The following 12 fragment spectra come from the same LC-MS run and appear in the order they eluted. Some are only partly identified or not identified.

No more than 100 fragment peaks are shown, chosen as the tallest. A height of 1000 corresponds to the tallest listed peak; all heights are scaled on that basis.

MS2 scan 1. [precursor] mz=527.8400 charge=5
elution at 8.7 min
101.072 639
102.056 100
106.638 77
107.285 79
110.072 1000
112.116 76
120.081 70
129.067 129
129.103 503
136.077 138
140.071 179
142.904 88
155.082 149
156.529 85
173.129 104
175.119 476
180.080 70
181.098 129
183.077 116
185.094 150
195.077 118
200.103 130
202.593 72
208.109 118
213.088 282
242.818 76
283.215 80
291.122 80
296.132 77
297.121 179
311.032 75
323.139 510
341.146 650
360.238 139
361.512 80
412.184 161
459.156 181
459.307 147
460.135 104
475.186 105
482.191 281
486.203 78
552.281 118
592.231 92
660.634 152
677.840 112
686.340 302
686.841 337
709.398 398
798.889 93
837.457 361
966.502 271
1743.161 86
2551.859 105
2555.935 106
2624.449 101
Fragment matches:
175.119 → y1
360.238 → y3
459.307 → y4
709.398 → y6
837.457 → y7
966.502 → y8
552.281 → y9++
686.841 → y12++
798.889 → y14++
677.840 → y12-H2O++
213.088 → b2-H2O
341.146 → b3-H2O
412.184 → b4-H2O
102.056 → a1
155.082 → int(PG)
185.094 → int(SP)
200.103 → int(QA)
482.191 → int(PPDGD)
101.072 → imm. Q
110.072 → imm. H
136.077 → imm. Y
Proposed peptides:
  ETQAQPPDGDHSPGN[Deamidated]HEQSYVGKR	0.45
  ETQAQ[Deamidated]PPDGDHSPGNHEQSYVGKR	0.35
  ETQAQPPDGDHSPGNHEQSYVGKR selected as M+1	0.05

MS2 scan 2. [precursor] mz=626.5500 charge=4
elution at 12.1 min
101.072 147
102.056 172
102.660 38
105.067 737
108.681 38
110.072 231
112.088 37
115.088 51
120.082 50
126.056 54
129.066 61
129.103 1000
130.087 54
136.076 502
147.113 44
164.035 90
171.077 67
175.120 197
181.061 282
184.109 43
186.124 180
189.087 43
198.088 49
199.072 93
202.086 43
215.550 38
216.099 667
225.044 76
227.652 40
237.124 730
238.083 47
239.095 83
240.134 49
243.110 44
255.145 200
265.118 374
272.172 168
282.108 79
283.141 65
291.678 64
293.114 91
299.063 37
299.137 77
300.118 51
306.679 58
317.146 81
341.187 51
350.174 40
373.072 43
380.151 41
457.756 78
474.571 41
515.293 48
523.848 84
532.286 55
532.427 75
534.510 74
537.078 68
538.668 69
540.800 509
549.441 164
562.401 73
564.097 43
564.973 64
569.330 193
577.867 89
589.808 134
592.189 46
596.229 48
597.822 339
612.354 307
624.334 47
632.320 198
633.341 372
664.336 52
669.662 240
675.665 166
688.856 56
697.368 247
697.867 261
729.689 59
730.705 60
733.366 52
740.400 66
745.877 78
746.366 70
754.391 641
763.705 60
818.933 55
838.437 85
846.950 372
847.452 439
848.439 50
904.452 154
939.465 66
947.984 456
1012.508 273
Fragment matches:
175.120 → y1
272.172 → y2
186.124 → y3++
515.293 → y5
612.354 → y6
306.679 → y6++
740.400 → y7
540.800 → y10++
597.822 → y11++
633.341 → y12++
697.368 → y13++
754.391 → y14++
846.950 → y16++
564.973 → y16+++
904.452 → y17++
947.984 → y18++
632.320 → y18+++
1012.508 → y19++
729.689 → y20+++
216.099 → b2
317.146 → b3
255.145 → y2-NH3
532.286 → y10-NH3++
624.334 → y12-H2O++
688.856 → y13-NH3++
745.877 → y14-NH3++
838.437 → y16-NH3++
939.465 → y18-NH3++
198.088 → b2-H2O
199.072 → b2-NH3
299.137 → b3-H2O
300.118 → b3-NH3
237.124 → int(TY-CO)
243.110 → int(NQ)
265.118 → int(TY)
283.141 → int(ANP)
293.114 → int(YE)
101.072 → imm. Q
102.056 → imm. E
112.088 → imm. R-NH3
136.076 → imm. Y
697.867 → y13++ isotope
847.452 → y16++ isotope
Proposed peptides:
  SQTYESDGKNQANPSRQPGSVPR	0.90

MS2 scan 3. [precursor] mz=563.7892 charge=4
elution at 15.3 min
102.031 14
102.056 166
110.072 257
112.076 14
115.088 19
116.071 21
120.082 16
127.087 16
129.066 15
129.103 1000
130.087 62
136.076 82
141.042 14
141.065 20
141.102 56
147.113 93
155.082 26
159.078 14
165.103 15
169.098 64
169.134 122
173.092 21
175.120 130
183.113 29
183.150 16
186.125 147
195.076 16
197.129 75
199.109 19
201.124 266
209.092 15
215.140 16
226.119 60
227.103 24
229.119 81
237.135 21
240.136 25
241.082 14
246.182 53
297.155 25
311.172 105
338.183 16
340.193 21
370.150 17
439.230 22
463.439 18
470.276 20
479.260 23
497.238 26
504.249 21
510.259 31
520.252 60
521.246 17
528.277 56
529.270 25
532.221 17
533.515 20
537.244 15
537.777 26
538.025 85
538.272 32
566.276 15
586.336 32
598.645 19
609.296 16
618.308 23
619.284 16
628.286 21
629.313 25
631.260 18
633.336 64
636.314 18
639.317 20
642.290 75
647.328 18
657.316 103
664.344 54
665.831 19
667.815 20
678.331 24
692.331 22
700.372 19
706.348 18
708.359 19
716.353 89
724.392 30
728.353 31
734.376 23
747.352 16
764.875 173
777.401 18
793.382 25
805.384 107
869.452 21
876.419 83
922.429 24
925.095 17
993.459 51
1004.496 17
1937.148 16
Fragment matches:
147.113 → y1
246.182 → y2
470.276 → y4
633.336 → y5
805.384 → y7
876.419 → y8
667.815 → y12++
716.353 → y13++
764.875 → y14++
510.259 → y14+++
229.119 → b2
724.392 → b7
129.103 → y1-H2O
130.087 → y1-NH3
199.109 → b4-NH3++
201.124 → a2
311.172 → int(PVN)
102.056 → imm. E
110.072 → imm. H
136.076 → imm. Y
Proposed peptides:
  VEGKPVNPPESNKAGDYSHVK	0.99

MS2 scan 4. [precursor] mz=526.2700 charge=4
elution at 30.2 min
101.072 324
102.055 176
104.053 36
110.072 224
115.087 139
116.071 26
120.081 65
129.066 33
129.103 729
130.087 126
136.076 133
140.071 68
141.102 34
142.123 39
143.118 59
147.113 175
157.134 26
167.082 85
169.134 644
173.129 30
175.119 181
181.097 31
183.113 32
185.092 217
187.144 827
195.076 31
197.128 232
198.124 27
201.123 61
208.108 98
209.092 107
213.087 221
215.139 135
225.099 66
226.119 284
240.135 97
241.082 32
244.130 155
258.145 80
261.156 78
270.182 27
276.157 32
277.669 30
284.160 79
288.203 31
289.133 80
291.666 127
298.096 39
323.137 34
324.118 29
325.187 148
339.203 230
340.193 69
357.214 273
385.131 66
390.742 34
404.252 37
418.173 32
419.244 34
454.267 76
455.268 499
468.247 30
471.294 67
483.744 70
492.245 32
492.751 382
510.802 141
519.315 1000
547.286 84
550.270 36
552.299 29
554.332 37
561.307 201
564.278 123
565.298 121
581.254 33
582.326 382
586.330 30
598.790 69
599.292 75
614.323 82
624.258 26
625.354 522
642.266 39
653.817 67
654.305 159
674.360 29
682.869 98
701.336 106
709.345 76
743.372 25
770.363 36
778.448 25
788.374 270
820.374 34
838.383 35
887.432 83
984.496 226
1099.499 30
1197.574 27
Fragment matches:
147.113 → y1
276.157 → y2
404.252 → y3
564.278 → y4
701.336 → y5
788.374 → y6
984.496 → y8
492.751 → y8++
550.270 → y9++
598.790 → y10++
244.130 → b2
357.214 → b3
454.267 → b4
582.326 → b5
291.666 → b5++
340.193 → b6++
778.448 → b7
129.103 → y1-H2O
130.087 → y1-NH3
258.145 → y2-H2O
770.363 → y6-H2O
483.744 → y8-H2O++
653.817 → y11-H2O++
654.305 → y11-NH3++
226.119 → b2-H2O
339.203 → b3-H2O
565.298 → b5-NH3
554.332 → a5
284.160 → int(PVS)
325.187 → int(QPV)
385.131 → int(SHC[Carbamidomethyl])
418.173 → int(C[Carbamidomethyl]KE)
581.254 → int(PVSHC[Carbamidomethyl])
709.345 → int(PVSHC[Carbamidomethyl]K)
101.072 → imm. Q
102.055 → imm. E
110.072 → imm. H
599.292 → y10++ isotope
Proposed peptides:
  DKLPQPVQPDPVSHC[Carbamidomethyl]KEK	0.90

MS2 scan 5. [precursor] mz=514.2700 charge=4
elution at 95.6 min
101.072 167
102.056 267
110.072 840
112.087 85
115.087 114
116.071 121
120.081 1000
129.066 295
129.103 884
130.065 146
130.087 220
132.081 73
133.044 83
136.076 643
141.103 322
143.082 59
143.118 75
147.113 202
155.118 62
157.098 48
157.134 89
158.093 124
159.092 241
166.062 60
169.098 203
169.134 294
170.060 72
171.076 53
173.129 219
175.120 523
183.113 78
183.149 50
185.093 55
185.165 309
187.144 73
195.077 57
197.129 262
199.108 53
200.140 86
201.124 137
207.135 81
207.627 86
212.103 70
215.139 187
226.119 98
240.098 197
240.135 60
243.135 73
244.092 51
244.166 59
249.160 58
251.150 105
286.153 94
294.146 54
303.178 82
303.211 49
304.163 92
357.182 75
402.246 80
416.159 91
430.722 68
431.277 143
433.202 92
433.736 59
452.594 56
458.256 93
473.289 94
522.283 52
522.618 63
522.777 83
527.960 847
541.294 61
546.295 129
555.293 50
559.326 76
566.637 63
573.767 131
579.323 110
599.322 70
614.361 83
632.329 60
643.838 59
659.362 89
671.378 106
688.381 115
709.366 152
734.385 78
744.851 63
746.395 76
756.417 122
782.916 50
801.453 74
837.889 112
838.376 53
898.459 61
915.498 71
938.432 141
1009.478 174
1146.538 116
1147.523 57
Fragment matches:
175.120 → y1
303.178 → y3
402.246 → y4
473.289 → y5
659.362 → y6
756.417 → y7
452.594 → y12+++
527.960 → y14+++
599.322 → y16+++
357.182 → b3
158.093 → y1-NH3
286.153 → y3-NH3
782.916 → y14-NH3++
240.098 → b2-H2O
102.056 → a1
101.072 → imm. Q
112.087 → imm. R-NH3
159.092 → imm. W
Proposed peptides:
  EQVDPERSSRLPWAVAGR selected as M+1	0.90

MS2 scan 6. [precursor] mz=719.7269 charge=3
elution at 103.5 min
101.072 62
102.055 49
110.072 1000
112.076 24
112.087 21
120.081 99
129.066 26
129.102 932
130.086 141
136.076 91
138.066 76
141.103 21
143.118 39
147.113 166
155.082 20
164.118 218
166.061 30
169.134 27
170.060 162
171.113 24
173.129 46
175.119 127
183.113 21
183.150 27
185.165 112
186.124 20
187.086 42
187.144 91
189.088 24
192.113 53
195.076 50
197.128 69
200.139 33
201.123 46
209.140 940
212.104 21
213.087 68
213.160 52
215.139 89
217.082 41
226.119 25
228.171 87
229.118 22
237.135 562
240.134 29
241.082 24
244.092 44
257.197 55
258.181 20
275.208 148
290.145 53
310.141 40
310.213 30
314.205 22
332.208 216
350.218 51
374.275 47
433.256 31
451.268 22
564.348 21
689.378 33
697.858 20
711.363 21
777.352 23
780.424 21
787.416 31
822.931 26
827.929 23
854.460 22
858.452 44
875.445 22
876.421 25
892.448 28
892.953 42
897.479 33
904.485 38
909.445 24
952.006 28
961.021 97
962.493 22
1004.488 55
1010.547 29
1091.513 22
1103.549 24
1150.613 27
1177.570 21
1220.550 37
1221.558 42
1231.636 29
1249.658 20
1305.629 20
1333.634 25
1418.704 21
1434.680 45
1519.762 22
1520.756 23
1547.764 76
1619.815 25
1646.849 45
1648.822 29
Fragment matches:
147.113 → y1
275.208 → y2
374.275 → y3
1150.613 → y9
689.378 → y11++
904.485 → y15++
961.021 → y16++
1010.547 → y17++
237.135 → b2
350.218 → b3
451.268 → b4
564.348 → b5
780.424 → b7
827.929 → b14++
892.448 → b15++
129.102 → y1-H2O
130.086 → y1-NH3
257.197 → y2-H2O
258.181 → y2-NH3
332.208 → b3-H2O
433.256 → b4-H2O
209.140 → a2
173.129 → int(VT-CO)
183.113 → int(VT-H2O)
185.165 → int(VL-CO)
187.144 → int(LT-CO)
189.088 → int(TD-CO)
197.128 → int(LT-H2O)
201.123 → int(VT)
213.160 → int(VL)
215.139 → int(LT)
217.082 → int(TD)
228.171 → int(VK)
229.118 → int(EV)
244.092 → int(DQ)
314.205 → int(VLT)
101.072 → imm. Q
102.055 → imm. E
110.072 → imm. H
112.087 → imm. R-NH3
120.081 → imm. F
892.953 → b15++ isotope
Proposed peptides:
  HVLTLTDQVTRFNEEVKK	0.99

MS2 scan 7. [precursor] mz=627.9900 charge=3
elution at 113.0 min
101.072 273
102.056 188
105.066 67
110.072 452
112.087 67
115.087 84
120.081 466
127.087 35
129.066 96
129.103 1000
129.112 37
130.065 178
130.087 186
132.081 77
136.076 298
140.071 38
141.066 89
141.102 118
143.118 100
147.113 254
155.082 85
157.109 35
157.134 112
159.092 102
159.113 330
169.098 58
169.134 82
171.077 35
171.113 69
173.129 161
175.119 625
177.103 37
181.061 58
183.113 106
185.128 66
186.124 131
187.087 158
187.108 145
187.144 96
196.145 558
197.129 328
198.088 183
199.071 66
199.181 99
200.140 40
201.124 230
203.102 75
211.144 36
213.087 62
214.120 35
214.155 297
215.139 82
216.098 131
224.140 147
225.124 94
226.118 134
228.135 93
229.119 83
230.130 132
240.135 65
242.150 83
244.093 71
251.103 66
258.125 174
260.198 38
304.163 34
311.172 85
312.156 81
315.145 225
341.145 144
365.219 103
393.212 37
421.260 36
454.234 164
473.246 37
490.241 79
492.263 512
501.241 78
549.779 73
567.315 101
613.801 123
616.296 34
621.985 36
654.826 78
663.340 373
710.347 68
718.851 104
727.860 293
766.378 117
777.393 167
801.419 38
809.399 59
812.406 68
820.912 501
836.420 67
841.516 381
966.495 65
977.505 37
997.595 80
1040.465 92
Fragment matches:
175.119 → y1
304.163 → y2
490.241 → y3
492.263 → y7++
549.779 → y8++
613.801 → y9++
663.340 → y10++
727.860 → y11++
777.393 → y12++
820.912 → y13++
242.150 → b2
157.109 → y1-H2O
766.378 → y5-NH3
966.495 → y7-NH3
654.826 → y10-NH3++
718.851 → y11-H2O++
224.140 → b2-H2O
225.124 → b2-NH3
311.172 → b3-H2O
312.156 → b3-NH3
101.072 → a1
214.155 → a2
621.985 → prec-H2O+++
102.056 → imm. E
110.072 → imm. H
112.087 → imm. R-NH3
129.112 → imm. R
159.092 → imm. W
Proposed peptides:
  QLSVEVQDSIHRWER	0.99

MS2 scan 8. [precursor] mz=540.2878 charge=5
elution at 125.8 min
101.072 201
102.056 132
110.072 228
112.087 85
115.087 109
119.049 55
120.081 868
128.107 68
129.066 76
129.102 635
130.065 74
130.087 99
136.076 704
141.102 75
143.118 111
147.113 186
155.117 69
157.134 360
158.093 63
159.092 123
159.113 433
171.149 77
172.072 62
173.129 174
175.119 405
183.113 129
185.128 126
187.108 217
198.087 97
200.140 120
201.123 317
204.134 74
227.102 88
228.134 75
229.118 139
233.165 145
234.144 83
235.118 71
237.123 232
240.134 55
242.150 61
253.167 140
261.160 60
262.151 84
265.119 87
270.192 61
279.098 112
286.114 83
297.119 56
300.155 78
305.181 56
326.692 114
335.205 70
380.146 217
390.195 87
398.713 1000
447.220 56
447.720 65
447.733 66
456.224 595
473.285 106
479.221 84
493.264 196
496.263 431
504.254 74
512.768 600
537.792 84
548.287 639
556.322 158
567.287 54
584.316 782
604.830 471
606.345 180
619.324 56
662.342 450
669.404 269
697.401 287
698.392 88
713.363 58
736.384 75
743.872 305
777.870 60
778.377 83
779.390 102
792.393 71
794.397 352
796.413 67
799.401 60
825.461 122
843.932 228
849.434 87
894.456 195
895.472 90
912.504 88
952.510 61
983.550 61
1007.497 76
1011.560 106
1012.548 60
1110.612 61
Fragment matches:
175.119 → y1
262.151 → y2
496.263 → y4
796.413 → y7
398.713 → y7++
456.224 → y8++
512.768 → y9++
548.287 → y10++
604.830 → y11++
662.342 → y12++
743.872 → y13++
794.397 → y14++
843.932 → y15++
270.192 → b2
584.316 → b5
697.401 → b6
825.461 → b7
1011.560 → b9
606.345 → b11++
158.093 → y1-NH3
779.390 → y7-NH3
390.195 → y7-NH3++
447.220 → y8-H2O++
1007.497 → y9-NH3
504.254 → y9-NH3++
253.167 → b2-NH3
567.287 → b5-NH3
895.472 → b8-NH3
736.384 → b13-H2O++
556.322 → a5
669.404 → a6
157.134 → int(LA-CO)
159.113 → int(SV-CO)
173.129 → int(VT-CO)
183.113 → int(VT-H2O)
185.128 → int(LA)
187.108 → int(SV)
201.123 → int(VT)
229.118 → int(DL)
235.118 → int(PH)
237.123 → int(TY-CO)
242.150 → int(QI)
265.119 → int(TY)
279.098 → int(YD)
300.155 → int(DLA)
380.146 → int(TYD)
101.072 → imm. Q
102.056 → imm. E
110.072 → imm. H
112.087 → imm. R-NH3
136.076 → imm. Y
Proposed peptides:
  LREGQIQSVVTYDLALDSGRPHSR	0.99
Probable co-eluting peptide: NGNLPEFGDAISTASK/3 at m/z 540.93, with y1 147.113, b2 172.072, y2 234.144, b3 286.114, y3 305.181, y5 493.264, y9 849.434

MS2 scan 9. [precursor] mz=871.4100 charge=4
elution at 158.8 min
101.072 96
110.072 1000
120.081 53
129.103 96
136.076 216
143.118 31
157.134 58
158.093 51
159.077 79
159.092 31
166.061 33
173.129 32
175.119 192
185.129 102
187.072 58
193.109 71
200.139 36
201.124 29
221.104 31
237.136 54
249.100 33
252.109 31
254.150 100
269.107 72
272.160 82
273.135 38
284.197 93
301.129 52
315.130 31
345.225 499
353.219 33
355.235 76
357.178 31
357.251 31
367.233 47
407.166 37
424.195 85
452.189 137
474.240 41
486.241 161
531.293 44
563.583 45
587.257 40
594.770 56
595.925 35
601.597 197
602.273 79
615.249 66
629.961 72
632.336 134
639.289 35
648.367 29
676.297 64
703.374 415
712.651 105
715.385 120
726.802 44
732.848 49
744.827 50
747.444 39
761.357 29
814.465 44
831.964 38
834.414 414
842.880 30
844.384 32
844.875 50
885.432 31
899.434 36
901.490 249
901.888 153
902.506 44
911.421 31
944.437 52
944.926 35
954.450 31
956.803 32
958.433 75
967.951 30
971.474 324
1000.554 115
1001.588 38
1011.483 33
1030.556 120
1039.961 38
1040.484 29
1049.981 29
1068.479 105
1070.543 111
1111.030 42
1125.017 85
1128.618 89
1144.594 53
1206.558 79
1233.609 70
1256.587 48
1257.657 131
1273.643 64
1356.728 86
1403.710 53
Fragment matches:
175.119 → y1
345.225 → y3
531.293 → y5
632.336 → y6
703.374 → y7
834.414 → y8
971.474 → y9
486.241 → y9++
1070.543 → y10
1233.609 → y11
1403.710 → y13
187.072 → b2
315.130 → b3
452.189 → b4
615.249 → b5
726.802 → b12++
844.875 → b14++
563.583 → b14+++
901.888 → b15++
601.597 → b15+++
958.433 → b16++
639.289 → b16+++
1039.961 → b17++
1068.479 → b18++
712.651 → b18+++
1125.017 → b19++
1206.558 → b20++
158.093 → y1-NH3
954.450 → y9-NH3
159.077 → a2
424.195 → a4
587.257 → a5
237.136 → int(VH)
252.109 → int(HN)
269.107 → int(HM)
273.135 → int(HY-CO)
301.129 → int(HY)
357.178 → int(ADGL)
101.072 → imm. Q
110.072 → imm. H
136.076 → imm. Y
159.092 → imm. W
Proposed peptides:
  DAQHYGGWEHRDVHNIYGLYVHMATADGLR selected as M+1	0.90

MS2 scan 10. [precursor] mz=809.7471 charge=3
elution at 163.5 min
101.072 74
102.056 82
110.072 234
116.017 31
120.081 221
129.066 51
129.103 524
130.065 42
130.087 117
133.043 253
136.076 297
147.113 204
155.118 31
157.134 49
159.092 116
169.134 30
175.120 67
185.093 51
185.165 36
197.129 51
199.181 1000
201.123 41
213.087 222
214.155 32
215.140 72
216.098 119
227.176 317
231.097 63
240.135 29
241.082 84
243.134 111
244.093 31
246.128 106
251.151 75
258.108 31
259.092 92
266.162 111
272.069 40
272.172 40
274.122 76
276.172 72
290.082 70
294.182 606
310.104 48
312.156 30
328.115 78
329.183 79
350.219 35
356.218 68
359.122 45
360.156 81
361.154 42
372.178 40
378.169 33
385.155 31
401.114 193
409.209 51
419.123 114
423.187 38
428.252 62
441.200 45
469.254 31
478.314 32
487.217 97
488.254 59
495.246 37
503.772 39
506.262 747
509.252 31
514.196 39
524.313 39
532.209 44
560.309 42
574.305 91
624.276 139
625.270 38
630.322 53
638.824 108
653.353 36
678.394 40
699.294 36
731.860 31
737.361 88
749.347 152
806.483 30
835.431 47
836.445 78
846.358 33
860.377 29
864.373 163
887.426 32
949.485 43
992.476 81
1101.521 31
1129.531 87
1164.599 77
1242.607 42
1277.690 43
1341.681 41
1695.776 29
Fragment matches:
147.113 → y1
294.182 → y2
409.209 → y3
506.262 → y4
749.347 → y7
864.373 → y8
992.476 → y9
1129.531 → y10
1242.607 → y11
1341.681 → y12
835.431 → y15++
227.176 → b2
356.218 → b3
129.103 → y1-H2O
130.087 → y1-NH3
276.172 → y2-H2O
488.254 → y4-H2O
846.358 → y8-H2O
199.181 → a2
129.066 → int(GA)
185.093 → int(DP-CO)
201.123 → int(IS)
213.087 → int(DP)
215.140 → int(IE-CO)
216.098 → int(SQ)
231.097 → int(EE-CO)
241.082 → int(EE-H2O)
243.134 → int(IE)
244.093 → int(N[Deamidated]GA)
246.128 → int(C[Carbamidomethyl]I-CO)
251.151 → int(LH)
259.092 → int(EE)
266.162 → int(HK)
272.069 → int(EC[Carbamidomethyl]-H2O)
274.122 → int(C[Carbamidomethyl]I)
290.082 → int(EC[Carbamidomethyl])
328.115 → int(DPD)
329.183 → int(ISQ)
350.219 → int(VLH)
359.122 → int(N[Deamidated]GAD)
360.156 → int(PDF)
361.154 → int(C[Carbamidomethyl]IS)
372.178 → int(IEE)
401.114 → int(EEC[Carbamidomethyl]-H2O)
419.123 → int(EEC[Carbamidomethyl])
428.252 → int(SQIV)
478.314 → int(VLHK)
532.209 → int(IEEC[Carbamidomethyl])
101.072 → imm. Q
102.056 → imm. E
110.072 → imm. H
120.081 → imm. F
133.043 → imm. C(cam)
Proposed peptides:
  LIEEC[Carbamidomethyl]ISQIVLHKN[Deamidated]GADPDFK	0.99

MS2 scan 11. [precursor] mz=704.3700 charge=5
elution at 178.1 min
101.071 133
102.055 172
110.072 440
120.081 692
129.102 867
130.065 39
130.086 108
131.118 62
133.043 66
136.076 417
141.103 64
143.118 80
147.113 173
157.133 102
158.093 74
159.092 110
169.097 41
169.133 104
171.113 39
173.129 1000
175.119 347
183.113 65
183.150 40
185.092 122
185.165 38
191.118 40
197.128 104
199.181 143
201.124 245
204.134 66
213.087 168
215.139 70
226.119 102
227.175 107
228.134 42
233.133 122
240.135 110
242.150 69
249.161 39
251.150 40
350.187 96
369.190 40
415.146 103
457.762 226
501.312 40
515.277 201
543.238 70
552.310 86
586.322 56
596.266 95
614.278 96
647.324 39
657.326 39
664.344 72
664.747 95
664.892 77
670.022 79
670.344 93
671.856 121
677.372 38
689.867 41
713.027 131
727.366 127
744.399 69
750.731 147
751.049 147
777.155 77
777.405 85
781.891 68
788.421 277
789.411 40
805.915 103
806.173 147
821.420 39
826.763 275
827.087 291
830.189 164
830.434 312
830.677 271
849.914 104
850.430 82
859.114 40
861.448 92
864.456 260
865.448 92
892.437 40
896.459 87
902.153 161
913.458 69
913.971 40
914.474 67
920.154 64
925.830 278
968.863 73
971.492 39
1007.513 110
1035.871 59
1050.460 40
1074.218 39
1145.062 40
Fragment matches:
175.119 → y1
501.312 → y4
457.762 → y7++
515.277 → y8++
671.856 → y11++
670.022 → y16+++
713.027 → y17+++
750.731 → y18+++
788.421 → y19+++
826.763 → y20+++
864.456 → y21+++
902.153 → y22+++
925.830 → y23+++
1035.871 → y26+++
1074.218 → y27+++
664.344 → y28^5
201.124 → b2
830.434 → b22+++
158.093 → y1-NH3
727.366 → y12-H2O++
183.113 → b2-H2O
173.129 → a2
415.146 → int(PDSD)
543.238 → int(PDSDK)
614.278 → int(PDSDKA)
101.071 → imm. Q
102.055 → imm. E
110.072 → imm. H
Proposed peptides:
  SLPDSDKAILDILEHDRKEALEDRQELVNR	0.99

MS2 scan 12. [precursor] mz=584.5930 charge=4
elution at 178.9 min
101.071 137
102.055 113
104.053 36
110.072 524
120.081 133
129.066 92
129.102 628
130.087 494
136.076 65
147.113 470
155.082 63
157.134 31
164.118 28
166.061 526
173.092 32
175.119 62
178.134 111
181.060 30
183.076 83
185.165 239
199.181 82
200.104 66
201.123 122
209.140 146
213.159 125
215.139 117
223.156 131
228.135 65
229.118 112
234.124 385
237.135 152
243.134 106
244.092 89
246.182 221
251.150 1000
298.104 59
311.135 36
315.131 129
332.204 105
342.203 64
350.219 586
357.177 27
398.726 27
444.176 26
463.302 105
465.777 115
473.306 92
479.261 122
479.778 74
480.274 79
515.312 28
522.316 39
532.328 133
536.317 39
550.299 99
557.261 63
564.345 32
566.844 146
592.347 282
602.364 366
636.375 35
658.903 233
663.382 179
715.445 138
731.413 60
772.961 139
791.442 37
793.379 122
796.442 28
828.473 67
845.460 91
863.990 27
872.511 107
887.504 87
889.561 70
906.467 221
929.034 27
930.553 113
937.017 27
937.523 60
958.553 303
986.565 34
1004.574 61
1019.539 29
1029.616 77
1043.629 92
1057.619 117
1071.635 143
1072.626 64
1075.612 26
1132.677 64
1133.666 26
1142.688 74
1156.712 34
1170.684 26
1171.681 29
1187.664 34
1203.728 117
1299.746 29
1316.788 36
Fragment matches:
147.113 → y1
246.182 → y2
473.306 → y5
889.561 → y8
1004.574 → y9
1132.677 → y10
566.844 → y10++
1203.728 → y11
602.364 → y11++
1316.788 → y12
658.903 → y12++
715.445 → y13++
772.961 → y14++
872.511 → y16++
937.017 → y17++
251.150 → b2
350.219 → b3
463.302 → b4
592.347 → b5
663.382 → b6
791.442 → b7
906.467 → b8
1019.539 → b9
129.102 → y1-H2O
130.087 → y1-NH3
986.565 → y9-H2O
828.473 → y15-NH3++
863.990 → y16-NH3++
332.204 → b3-H2O
223.156 → a2
185.165 → int(VL-CO)
200.104 → int(AQ)
201.123 → int(DL-CO)
209.140 → int(HV-CO)
213.159 → int(VL)
215.139 → int(LE-CO)
228.135 → int(LGG)
229.118 → int(DL)
237.135 → int(HV)
243.134 → int(LE)
244.092 → int(QD)
315.131 → int(AQD)
342.203 → int(VLE)
357.177 → int(QDL)
444.176 → int(EAQD)
479.261 → int(HVLE)
101.071 → imm. Q
102.055 → imm. E
110.072 → imm. H
120.081 → imm. F
937.523 → y17++ isotope
Proposed peptides:
  IHVLEAQDLIAKDRFLGGLVK	0.99

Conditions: Sample from Homo sapiens. Experimental condition: material: peripheral blood mononuclear cells; treatment: inflammatory stimulation; extract: cytoplasmic protein fraction; method: Q Exactive, shotgun LC-MS/MS. The protease used was trypsin. Fragmentation = HCD.